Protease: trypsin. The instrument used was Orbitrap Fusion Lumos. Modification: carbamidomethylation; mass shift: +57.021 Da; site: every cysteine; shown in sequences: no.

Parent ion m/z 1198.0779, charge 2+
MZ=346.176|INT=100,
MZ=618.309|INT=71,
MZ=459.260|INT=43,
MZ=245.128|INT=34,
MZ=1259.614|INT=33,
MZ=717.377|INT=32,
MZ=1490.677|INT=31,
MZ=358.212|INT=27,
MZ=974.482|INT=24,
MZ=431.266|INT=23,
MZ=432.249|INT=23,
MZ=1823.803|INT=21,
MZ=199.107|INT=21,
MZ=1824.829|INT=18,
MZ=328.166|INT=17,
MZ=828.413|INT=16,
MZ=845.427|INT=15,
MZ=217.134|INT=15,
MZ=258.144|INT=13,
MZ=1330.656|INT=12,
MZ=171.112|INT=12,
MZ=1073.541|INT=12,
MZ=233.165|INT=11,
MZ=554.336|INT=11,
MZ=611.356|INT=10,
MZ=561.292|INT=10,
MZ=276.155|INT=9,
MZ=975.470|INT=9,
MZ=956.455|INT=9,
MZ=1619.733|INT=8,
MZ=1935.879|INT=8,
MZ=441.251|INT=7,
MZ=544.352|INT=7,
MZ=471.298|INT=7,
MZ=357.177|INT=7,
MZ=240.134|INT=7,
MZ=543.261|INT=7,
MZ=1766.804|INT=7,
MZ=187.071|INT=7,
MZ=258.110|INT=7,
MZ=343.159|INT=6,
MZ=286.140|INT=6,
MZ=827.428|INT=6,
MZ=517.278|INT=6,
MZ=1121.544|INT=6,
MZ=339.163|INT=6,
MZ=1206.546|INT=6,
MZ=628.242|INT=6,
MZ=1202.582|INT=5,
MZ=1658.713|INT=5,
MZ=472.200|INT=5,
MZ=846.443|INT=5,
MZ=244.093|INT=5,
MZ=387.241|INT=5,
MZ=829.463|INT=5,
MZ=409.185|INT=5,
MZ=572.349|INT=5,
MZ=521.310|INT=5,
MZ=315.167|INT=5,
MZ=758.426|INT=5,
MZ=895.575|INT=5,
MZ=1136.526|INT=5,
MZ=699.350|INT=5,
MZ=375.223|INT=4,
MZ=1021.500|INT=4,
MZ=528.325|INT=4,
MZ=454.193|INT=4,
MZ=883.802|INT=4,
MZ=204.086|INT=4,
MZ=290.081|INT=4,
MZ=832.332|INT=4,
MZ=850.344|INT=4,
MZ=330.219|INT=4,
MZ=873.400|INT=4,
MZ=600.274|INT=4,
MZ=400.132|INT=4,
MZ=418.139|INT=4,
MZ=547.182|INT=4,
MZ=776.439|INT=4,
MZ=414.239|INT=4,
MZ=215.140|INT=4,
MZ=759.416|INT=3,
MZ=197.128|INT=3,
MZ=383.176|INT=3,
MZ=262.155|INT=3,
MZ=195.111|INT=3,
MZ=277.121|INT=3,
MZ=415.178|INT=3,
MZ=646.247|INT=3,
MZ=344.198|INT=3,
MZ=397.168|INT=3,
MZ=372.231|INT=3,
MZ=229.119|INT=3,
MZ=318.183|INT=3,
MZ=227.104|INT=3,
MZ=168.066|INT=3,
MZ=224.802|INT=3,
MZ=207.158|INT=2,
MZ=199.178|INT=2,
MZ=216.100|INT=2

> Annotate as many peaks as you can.
y2 = 276.155 | y3 = 375.223 | y4 = 432.249 | y5 = 561.292 | y6 = 618.309 | y7 = 717.377 | y8 = 845.427 | y9 = 974.482 | y10 = 1073.541 | y11 = 1202.582 | y12 = 1259.614 | y13 = 1330.656 | y14 = 1490.677 | y15 = 1619.733 | y16 = 1766.804 | y17 = 1823.803 | b2 = 199.107 | b3 = 346.176 | b4 = 459.260 | b5 = 572.349 | b7 = 776.439 | b10 = 1136.526 | y2-H2O = 258.144 | y4-H2O = 414.239 | y8-H2O = 827.428 | y8-NH3 = 828.413 | y9-H2O = 956.455 | b3-H2O = 328.166 | b4-H2O = 441.251 | b5-H2O = 554.336 | b6-H2O = 611.356 | b7-H2O = 758.426 | a2 = 171.112 | a3 = 318.183 | a4 = 431.266 | a5 = 544.352 | int(GE) = 187.071 | int(PF-CO) = 217.134 | int(EV) = 229.119 | int(GEG) = 244.093 | int(PF) = 245.128 | int(EQ) = 258.110 | int(FE) = 277.121 | int(GEV) = 286.140 | int(EC) = 290.081 | int(VEQ-H2O) = 339.163 | int(VGEG) = 343.159 | int(VEQ) = 357.177 | int(PFI) = 358.212 | int(ECAG) = 418.139 | int(PFIL) = 471.298

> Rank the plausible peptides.
TPFILGFECAGEVEQVGEGVEK (0.99)

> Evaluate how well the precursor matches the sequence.
We calculate m/z 1198.0779, so the error is 0.0 ppm.

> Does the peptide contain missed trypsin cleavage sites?
Missed sites: 0.

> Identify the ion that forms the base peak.
The ion b3 accounts for m/z 346.176: the first 3 residues (TPF), charge 1+.